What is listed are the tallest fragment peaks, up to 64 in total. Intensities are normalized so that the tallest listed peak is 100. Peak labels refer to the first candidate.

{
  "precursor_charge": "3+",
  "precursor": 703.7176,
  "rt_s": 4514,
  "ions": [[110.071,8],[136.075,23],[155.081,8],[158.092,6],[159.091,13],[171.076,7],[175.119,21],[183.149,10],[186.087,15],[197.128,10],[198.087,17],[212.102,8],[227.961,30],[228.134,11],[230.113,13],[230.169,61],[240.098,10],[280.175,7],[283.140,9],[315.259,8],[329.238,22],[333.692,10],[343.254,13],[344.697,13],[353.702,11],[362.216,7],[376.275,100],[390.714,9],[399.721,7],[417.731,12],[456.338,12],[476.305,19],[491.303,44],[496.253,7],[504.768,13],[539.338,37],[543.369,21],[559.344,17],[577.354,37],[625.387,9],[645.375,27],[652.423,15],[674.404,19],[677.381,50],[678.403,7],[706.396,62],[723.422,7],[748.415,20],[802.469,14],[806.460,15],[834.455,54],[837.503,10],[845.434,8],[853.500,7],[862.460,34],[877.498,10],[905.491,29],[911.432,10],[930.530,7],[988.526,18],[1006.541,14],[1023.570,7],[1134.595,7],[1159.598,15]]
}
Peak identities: y1 +K(tmt) = 376.275 | y2 +D = 491.303 | y3 +W = 677.381 | y4 +A = 748.415 | y5 +N = 862.460 | b1 +(tmt)-V = 329.238 | b2 +F = 476.305 | b3 +T = 577.354 | b4 +E = 706.396 | b5 +Q = 834.455 | b6 +A = 905.491 | b7 +T = 1006.541 | b8 +Q = 1134.595 | y5-NH3 = 845.434 | b3-H2O = 559.344 | b7-H2O = 988.526 | a4 = 678.403 | a5 = 806.460 | a6 = 877.498 | int(NA-CO) = 158.092 | int(NA) = 186.087 | int(TQ-H2O) = 212.102 | int(IN) = 228.134 | int(TQ) = 230.113 | imm(W) = 159.091 | tag ion = 230.169
Likeliest peptide: (tmt)-VFTEQATQINAWDK(tmt), probability 0.99
PTMs: a TMT 6/10/11-plex tag on the N-terminus and a TMT 6/10/11-plex tag on K14
Calculated monoisotopic mass: 2108.1308 Da
Explained intensity: 59%
Neutral mass: 2108.131 Da

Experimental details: The sample under study is from Drosophila melanogaster. Experimental condition: material: embryos; time: 18-24 h after egg laying; extract: anti-HA immunoprecipitation; mixed conditions: BRWD3-HA IP and Oregon-R control IP, 3 replicates each. Protease: trypsin. The peptide ions were fragmented by HCD; the mass spectrometer was Orbitrap Fusion.